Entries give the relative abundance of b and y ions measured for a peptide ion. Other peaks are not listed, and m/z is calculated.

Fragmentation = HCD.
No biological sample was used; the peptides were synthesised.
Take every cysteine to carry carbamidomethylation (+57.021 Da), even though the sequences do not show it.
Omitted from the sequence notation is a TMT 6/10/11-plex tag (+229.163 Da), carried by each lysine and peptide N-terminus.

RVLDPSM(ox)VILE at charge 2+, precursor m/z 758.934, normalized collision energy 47
148.060 : 5.6% = y1
261.145 : 5.6% = y2
386.271 : 10.1% = b1
405.755 : 6.7% = b5(2+)
449.271 : 27.0% = b6(2+)
485.340 : 3.4% = b2
522.789 : 13.5% = b7(2+)
598.424 : 7.9% = b3
713.451 : 100.0% = b4
810.503 : 1.1% = b5
897.536 : 14.6% = b6
1044.571 : 4.5% = b7

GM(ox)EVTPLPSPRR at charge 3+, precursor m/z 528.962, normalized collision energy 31
175.119 : 31.0% = y1
214.640 : 3.0% = y3(2+)
287.192 : 1.0% = b1
306.682 : 54.0% = y5(2+)
363.224 : 2.0% = y6(2+)
411.751 : 45.0% = y7(2+)
428.273 : 6.0% = y3
434.227 : 5.0% = b2
462.275 : 10.0% = y8(2+)
511.809 : 18.0% = y9(2+)
515.305 : 9.0% = y4
563.270 : 25.0% = b3
576.330 : 4.0% = y10(2+)
612.358 : 100.0% = y5
662.338 : 19.0% = b4
705.884 : 8.0% = b11(2+)
725.442 : 7.0% = y6
763.386 : 48.0% = b5
822.494 : 28.0% = y7
923.542 : 3.0% = y8
973.523 : 11.0% = b7

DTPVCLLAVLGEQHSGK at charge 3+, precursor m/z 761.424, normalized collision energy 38
329.198 : 26.0% = y4(2+)
345.197 : 18.0% = b1
376.276 : 16.0% = y1
393.227 : 3.0% = y5(2+)
433.297 : 57.0% = y2
446.245 : 23.0% = b2
457.748 : 6.0% = y6(2+)
486.259 : 20.0% = y7(2+)
520.329 : 100.0% = y3
542.801 : 15.0% = y8(2+)
543.298 : 10.0% = b3
592.335 : 10.0% = y9(2+)
627.854 : 4.0% = y10(2+)
642.366 : 37.0% = b4
657.388 : 53.0% = y4
684.396 : 3.0% = y11(2+)
785.447 : 15.0% = y5
802.397 : 59.0% = b5
881.972 : 2.0% = b14(2+)
914.489 : 11.0% = y6
915.481 : 64.0% = b6
971.511 : 49.0% = y7
1028.565 : 25.0% = b7
1084.595 : 24.0% = y8
1099.602 : 36.0% = b8
1183.663 : 8.0% = y9
1198.670 : 16.0% = b9
1254.700 : 7.0% = y10
1311.754 : 4.0% = b10
1367.784 : 3.0% = y11
1368.776 : 4.0% = b11
1497.818 : 2.0% = b12
1625.877 : 2.0% = b13

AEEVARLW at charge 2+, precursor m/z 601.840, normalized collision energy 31
430.250 : 20.0% = b2
443.253 : 100.0% = b6(2+)
499.795 : 40.0% = b7(2+)
559.292 : 60.0% = b3
644.388 : 40.0% = y5
658.361 : 60.0% = b4
729.398 : 40.0% = b5
773.430 : 40.0% = y6
902.473 : 40.0% = y7

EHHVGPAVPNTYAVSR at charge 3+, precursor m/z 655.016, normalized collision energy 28
175.119 : 3.3% = y1
317.169 : 50.0% = b3(2+)
359.213 : 6.7% = b1
366.703 : 36.7% = b4(2+)
395.214 : 26.7% = b5(2+)
432.257 : 3.3% = y4
443.740 : 6.7% = b6(2+)
454.235 : 16.7% = y8(2+)
479.259 : 53.3% = b7(2+)
496.272 : 23.3% = b2
528.793 : 70.0% = b8(2+)
587.814 : 6.7% = y11(2+)
595.320 : 3.3% = y5
633.331 : 33.3% = b3
634.341 : 16.7% = b10(2+)
696.367 : 6.7% = y6
732.399 : 16.7% = b4
789.421 : 10.0% = b5
810.410 : 6.7% = y7
907.463 : 100.0% = y8
1006.532 : 6.7% = y9
1056.579 : 10.0% = b8
1174.621 : 10.0% = y11
1231.643 : 23.3% = y12

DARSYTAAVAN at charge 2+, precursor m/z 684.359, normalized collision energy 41
133.061 : 38.0% = y1
204.098 : 16.0% = y2
345.197 : 18.0% = b1
411.719 : 3.0% = b5(2+)
416.234 : 5.0% = b2
462.243 : 27.0% = b6(2+)
476.746 : 2.0% = y9(2+)
497.761 : 71.0% = b7(2+)
533.280 : 100.0% = b8(2+)
572.335 : 5.0% = b3
582.814 : 28.0% = b9(2+)
618.333 : 8.0% = b10(2+)
822.431 : 2.0% = b5
923.478 : 8.0% = b6
952.485 : 2.0% = y9
994.516 : 22.0% = b7
1023.522 : 11.0% = y10
1065.553 : 35.0% = b8
1164.621 : 5.0% = b9